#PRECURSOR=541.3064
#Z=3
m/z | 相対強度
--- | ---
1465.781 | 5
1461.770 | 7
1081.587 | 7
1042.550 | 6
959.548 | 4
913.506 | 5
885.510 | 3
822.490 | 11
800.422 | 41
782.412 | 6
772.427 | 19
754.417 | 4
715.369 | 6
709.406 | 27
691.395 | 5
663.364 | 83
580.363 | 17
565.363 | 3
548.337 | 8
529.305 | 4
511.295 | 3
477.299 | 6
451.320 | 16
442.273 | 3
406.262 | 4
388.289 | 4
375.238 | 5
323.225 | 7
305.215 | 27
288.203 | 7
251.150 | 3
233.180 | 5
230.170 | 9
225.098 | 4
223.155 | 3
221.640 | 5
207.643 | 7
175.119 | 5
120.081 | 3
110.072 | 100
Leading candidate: [TMTpro]-TAADHLEEK[TMTpro]
Estimated probability: 0.99
Mods: a TMTpro tag on the N-terminus and a TMTpro tag on K9 | Formula: C58[13C]14H118N14[15N]4O23 | Theoretical neutral mass: 1620.8968 Da | Precursor error: +0.3 ppm | Share of listed intensity explained: 80% | Cleavages seen: 8 of 8 | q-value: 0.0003 | From protein: Rab GTPase-binding effector protein 1 (RABEP1, A0A9F2QTP4) | Organism: Python bivittatus | Observed mass: 1620.897 Da
Annotation:
m/z 451.32: y1+ +K[TMTpro]
m/z 580.36: y2+ +E
m/z 709.41: y3+ +E
m/z 822.49: y4+ +L
m/z 959.55: y5+ +H
m/z 406.26: b1+ +[TMTpro]-T
m/z 477.30: b2+ +A
m/z 548.34: b3+ +A
m/z 663.36: b4+ +D
m/z 800.42: b5+ +H
m/z 913.51: b6+ +L
m/z 1042.55: b7+ +E
m/z 691.40: y3-H2O+
m/z 782.41: b5-H2O+
m/z 772.43: a5+
m/z 885.51: a6+
m/z 223.16: int HL-CO
m/z 251.15: int HL
m/z 110.07: imm(H)
m/z 305.22: tag ion

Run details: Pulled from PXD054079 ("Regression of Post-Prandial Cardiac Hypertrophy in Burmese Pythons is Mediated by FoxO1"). Organism: Python bivittatus. Recorded for this sample: material: heart ventricle tissue; mixed: pooled feeding timepoints (TMT multiplex). The peptides result from digestion with trypsin. Note that the instrument was Q Exactive HF-X. Note that fragments of known charge are reported as if singly charged.